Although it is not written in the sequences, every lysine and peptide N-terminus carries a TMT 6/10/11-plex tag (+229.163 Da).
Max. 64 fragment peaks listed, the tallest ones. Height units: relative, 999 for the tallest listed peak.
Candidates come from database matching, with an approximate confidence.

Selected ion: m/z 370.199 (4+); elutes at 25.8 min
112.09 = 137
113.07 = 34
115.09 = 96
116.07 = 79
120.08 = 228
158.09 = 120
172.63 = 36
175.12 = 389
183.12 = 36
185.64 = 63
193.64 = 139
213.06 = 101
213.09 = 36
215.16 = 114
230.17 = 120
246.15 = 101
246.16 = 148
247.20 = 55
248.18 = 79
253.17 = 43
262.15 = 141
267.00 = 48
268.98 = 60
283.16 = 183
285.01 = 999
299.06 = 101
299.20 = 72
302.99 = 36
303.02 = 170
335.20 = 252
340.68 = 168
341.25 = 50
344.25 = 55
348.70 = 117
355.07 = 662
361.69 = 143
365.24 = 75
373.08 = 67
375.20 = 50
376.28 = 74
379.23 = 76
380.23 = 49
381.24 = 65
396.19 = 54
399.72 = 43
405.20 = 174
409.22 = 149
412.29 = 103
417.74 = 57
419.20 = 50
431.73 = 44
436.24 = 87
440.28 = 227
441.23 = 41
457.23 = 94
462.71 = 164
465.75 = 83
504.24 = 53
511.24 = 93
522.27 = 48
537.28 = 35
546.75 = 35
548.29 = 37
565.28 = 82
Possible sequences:
1) RAPDEDRFSR (99%)
PTMs: only the fixed ones | Elemental formula: C59[13C]4H101N20[15N]O20 | Explained intensity: 39% | Bonds covered: 9 of 9 | Neutral mass: 1476.767 Da | Residues whose order the peaks leave open: none
Matched peaks: 175.12 (y1), 335.20 (b4++), 120.08 (Imm-F), 440.28 (b2-NH3), 283.16 (y4++), 405.20 (y6++), 340.68 (y5++), 462.71 (y7++), 409.22 (y3), 262.15 (y2), 193.64 (b1++), 112.09 (Imm-R-NH3), 158.09 (y1-NH3), 230.17 (cleaved tag), 457.23 (b6++), 511.24 (y8++), 396.19 (y6-H2O++), 419.20 (DRF internal), 399.72 (b5++), 548.29 (y4-NH3), 546.75 (y9++)

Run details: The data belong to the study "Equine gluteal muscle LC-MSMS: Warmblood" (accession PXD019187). organism=Equus caballus. Digestion protease: trypsin. Instrument for these spectra: Q Exactive HF.